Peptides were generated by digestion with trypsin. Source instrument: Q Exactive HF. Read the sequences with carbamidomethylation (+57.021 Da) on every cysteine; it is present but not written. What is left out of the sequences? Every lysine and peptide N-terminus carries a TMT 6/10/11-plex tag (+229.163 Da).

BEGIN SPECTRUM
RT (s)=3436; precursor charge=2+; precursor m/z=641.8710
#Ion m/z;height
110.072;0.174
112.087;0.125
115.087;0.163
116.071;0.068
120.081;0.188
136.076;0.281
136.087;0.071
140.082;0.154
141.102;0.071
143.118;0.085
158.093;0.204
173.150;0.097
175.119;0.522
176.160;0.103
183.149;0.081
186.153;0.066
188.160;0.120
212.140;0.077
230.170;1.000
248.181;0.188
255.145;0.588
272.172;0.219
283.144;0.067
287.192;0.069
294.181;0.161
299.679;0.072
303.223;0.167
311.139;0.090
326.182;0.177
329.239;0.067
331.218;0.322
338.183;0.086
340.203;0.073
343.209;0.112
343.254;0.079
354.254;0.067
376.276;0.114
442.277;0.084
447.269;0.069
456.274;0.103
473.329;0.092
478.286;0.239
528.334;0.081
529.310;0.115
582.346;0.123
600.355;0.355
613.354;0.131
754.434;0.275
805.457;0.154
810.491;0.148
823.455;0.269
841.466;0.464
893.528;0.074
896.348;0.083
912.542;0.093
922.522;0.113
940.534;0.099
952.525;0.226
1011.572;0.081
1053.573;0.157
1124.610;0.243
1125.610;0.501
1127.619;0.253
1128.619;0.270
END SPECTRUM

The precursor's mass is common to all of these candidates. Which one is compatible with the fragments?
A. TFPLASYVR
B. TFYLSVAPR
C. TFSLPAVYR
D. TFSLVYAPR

Candidate B. Count of matched b and y ions: 5 for A, 13 for B, 6 for C and 9 for D.

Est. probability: 0.99
Explained peaks: 112.087 [immonium R-NH3] | 120.081 [immonium F] | 136.076 [immonium Y] | 158.093 [y_1-NH3] | 175.119 [y_1] | 230.170 [whole tag] | 255.145 [y_2-NH3] | 272.172 [y_2] | 283.144 [FY-CO internal] | 303.223 [a_1] | 311.139 [FY internal] | 326.182 [y_3-NH3] | 331.218 [b_1] | 343.209 [y_3] | 442.277 [y_4] | 478.286 [b_2] | 529.310 [y_5] | 613.354 [a_3] | 754.434 [b_4] | 805.457 [y_7] | 823.455 [b_5-H2O] | 841.466 [b_5] | 912.542 [a_6] | 922.522 [b_6-H2O] | 940.534 [b_6] | 952.525 [y_8] | 1011.572 [b_7]